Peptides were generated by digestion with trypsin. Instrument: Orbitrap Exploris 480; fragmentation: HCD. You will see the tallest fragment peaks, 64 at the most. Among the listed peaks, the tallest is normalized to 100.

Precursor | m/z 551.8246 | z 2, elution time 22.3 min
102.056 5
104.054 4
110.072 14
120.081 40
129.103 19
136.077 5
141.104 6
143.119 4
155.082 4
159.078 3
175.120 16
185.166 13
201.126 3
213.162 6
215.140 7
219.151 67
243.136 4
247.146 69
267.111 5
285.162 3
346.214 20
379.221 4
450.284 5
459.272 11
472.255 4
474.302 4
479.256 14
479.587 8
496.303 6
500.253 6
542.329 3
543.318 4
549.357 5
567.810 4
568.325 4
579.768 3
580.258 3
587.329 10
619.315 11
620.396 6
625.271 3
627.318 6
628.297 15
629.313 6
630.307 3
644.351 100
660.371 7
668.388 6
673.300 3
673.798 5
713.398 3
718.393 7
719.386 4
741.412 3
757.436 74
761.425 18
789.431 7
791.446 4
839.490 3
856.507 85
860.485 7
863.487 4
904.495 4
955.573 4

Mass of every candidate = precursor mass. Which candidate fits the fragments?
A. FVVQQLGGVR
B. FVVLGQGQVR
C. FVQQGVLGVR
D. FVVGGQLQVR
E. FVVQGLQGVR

B (FVVLGQGQVR).

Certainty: secure
Annotation:
120.08 → imm. F
175.12 → y_1
185.17 → int(VL-CO)
213.16 → int(VL)
219.15 → a_2
247.15 → b_2
346.21 → b_3
379.22 → y_7++
459.27 → y_4
587.33 → y_5
627.32 → y_6-NH3
644.35 → y_6
757.44 → y_7
856.51 → y_8
955.57 → y_9